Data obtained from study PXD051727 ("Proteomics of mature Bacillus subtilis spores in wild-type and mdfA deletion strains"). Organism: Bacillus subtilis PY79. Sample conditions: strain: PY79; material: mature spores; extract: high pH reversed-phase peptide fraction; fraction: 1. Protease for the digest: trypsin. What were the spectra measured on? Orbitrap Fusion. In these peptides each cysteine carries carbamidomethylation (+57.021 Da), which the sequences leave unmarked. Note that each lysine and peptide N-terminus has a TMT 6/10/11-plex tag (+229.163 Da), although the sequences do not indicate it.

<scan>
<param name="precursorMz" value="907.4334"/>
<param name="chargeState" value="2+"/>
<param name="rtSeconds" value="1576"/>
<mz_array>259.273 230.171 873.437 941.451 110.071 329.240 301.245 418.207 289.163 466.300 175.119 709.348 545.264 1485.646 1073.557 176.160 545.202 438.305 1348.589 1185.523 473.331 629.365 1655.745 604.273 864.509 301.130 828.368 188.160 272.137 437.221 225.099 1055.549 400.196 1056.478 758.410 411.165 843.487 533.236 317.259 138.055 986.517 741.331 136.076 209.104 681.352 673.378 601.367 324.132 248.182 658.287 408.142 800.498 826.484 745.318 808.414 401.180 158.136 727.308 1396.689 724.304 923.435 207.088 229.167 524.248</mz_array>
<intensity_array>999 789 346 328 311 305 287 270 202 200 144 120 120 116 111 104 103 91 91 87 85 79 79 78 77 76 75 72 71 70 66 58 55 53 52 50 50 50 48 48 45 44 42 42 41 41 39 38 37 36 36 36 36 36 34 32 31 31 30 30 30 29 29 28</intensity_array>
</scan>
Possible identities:
  VHYEDISHADENR (99%)
Molecular formula: C74[13C]4H117N22[15N]O27
Theoretical neutral mass: 1812.8594 Da
Mass error: -3.9 ppm
From protein: Surfactin synthase subunit 2 (srfAB, Q04747)
Residues: 87-99
Species: Bacillus subtilis
Order not shown by the fragments: none
Assignments:
y1 175.119
y2 289.163
y3 418.207
y4 533.236
y5 604.273
y6 741.331
y7 828.368
y8 941.451
y9 1056.478
y10 1185.523
y11 1348.589
y12 1485.646
b1 329.240
b2 466.300
b3 629.365
b4 758.410
b5 873.437
b6 986.517
b7 1073.557
b10 1396.689
y2-NH3 272.137
y3-H2O 400.196
y3-NH3 401.180
y6-NH3 724.304
y8-H2O 923.435
b7-H2O 1055.549
a1 301.245
a2 438.305
a3 601.367
internal SH-H2O 207.088
internal HA 209.104
internal SH 225.099
internal HY 301.130
internal HAD 324.132
internal YED 408.142
internal SHAD 411.165
internal HYED 545.202
immonium H 110.071
immonium Y 136.076
tag ion 230.171